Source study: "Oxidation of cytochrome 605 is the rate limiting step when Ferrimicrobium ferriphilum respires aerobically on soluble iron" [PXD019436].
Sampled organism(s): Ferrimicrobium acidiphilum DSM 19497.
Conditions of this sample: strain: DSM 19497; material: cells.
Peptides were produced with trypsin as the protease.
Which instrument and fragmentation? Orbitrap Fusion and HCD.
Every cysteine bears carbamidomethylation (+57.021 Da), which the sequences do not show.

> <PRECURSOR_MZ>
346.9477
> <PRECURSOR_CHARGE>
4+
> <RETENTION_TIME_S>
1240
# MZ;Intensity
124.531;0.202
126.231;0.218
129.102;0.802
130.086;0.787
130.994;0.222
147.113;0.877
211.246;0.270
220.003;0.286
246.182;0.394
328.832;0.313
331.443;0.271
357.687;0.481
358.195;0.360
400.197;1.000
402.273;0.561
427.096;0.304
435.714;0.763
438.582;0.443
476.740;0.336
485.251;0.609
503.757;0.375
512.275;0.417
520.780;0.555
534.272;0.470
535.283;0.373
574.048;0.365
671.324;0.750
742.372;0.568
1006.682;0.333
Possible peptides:
1. ATRFEHQLGVVK (99%)
Modified residues: none | Chemical formula: C62H101N19O17 | Precursor error: -0.4 ppm | Backbone bonds with an ion: 6 of 11 | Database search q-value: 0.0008 | Neutral mass: 1383.762 Da | Order not shown by the fragments: T2-H6, G9-V10
Ions assigned: y1 +K (147.11); y2 +V (246.18); y4 +GV (402.27); y11+++ (438.58); b6 (742.37); b7++ +Q (435.71); y1-H2O (129.10); y1-NH3 (130.09); int. TRFE (534.27)